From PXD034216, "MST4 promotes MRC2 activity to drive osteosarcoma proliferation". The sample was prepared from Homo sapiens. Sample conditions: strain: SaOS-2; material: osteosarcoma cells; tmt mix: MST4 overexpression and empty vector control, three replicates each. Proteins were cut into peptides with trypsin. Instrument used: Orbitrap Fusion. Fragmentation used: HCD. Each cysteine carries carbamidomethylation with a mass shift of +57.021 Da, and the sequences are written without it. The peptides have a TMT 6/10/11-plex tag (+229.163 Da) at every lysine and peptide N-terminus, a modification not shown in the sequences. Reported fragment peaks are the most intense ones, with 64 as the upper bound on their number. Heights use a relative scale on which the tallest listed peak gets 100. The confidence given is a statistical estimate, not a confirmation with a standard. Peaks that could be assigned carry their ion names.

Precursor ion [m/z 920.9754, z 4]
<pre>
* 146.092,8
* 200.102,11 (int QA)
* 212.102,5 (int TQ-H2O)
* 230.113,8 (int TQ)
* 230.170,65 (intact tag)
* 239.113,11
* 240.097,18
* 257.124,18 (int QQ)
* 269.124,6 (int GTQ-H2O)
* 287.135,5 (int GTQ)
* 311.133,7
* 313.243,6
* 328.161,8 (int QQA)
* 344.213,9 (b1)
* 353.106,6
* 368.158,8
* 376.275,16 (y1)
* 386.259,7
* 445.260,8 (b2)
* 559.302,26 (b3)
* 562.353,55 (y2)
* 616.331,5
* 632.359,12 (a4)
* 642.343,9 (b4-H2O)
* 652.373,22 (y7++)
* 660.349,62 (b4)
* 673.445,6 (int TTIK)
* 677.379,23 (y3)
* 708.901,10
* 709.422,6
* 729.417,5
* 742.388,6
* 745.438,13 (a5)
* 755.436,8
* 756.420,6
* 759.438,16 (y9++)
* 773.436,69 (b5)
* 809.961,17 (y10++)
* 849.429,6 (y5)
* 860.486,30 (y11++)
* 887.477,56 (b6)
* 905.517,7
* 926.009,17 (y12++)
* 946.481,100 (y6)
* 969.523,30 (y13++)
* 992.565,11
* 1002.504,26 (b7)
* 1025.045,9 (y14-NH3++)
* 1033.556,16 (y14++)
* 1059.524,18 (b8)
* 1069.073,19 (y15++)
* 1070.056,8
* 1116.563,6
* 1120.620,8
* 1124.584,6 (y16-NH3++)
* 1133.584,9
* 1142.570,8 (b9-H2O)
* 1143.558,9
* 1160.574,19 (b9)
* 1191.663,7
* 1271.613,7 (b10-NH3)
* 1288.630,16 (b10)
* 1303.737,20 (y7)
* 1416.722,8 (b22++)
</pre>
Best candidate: NTNTINN(+0.98)GTQQQAQSMTTTIKPGDDWK (99%)
Mods: deamidation on N7
Calculated mass: 3679.8720 Da
Intensity explained: 83%
Cleavages seen: 23 of 26
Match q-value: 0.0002
Source protein: Probable ATP-dependent RNA helicase DDX6 (DDX6, P26196)
Taxon: Homo sapiens